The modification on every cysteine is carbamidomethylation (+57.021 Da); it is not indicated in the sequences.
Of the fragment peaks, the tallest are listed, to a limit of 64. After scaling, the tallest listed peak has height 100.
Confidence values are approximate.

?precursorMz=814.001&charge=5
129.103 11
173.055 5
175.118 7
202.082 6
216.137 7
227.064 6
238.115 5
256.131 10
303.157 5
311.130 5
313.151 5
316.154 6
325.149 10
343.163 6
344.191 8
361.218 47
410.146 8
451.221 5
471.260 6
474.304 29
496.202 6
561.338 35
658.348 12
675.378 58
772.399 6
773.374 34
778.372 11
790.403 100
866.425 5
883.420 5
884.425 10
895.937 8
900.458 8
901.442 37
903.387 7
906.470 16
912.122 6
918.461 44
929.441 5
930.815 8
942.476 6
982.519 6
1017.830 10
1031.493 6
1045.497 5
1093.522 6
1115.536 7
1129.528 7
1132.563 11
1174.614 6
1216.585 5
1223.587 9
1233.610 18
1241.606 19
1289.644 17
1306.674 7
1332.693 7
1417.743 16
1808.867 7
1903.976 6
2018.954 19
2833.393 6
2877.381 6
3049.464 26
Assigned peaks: 175.118: y1 +R, 361.218: y3 +SV, 474.304: y4 +I, 561.338: y5 +S, 675.378: y6 +N, 790.403: y7 +D, 918.461: y8 +Q, 1132.563: y10 +DV, 1233.610: y11 +T, 1332.693: y12 +V, 942.476: y24^3, 173.055: b2 +GD, 1241.606: b13, 895.937: b17^2, 1903.976: b18 +I, 2018.954: b19 +D, 912.122: b25^3, 2833.393: b26 +V, 3049.464: b28 +TD, 344.191: y3-NH3, 658.348: y6-NH3, 772.399: y7-H2O, 773.374: y7-NH3, 900.458: y8-H2O, 901.442: y8-NH3, 451.221: y8-NH3^2, 1115.536: y10-NH3, 1216.585: y11-NH3, 1223.587: b13-H2O, 202.082: int. NS, 256.131: int. SPA, 313.151: int. PSQ, 316.154: int. SID, 343.163: int. DVQ, 471.260: int. PASSK
Proposed sequence: GDSPASSKPVSIDYRTEIDKPSQM[Oxidation]QVTDVQDNSISVR
Chance of being right: 0.90
Mods: oxidation on M24 | Chemical formula: C169H277N49O65S | Observed mass: 4064.969 Da

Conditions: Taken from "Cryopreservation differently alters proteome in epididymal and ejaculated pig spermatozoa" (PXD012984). Source organism: Sus scrofa domesticus. The sample: material: spermatozoa. The digest was prepared with trypsin. What were the spectra measured on? TripleTOF 5600.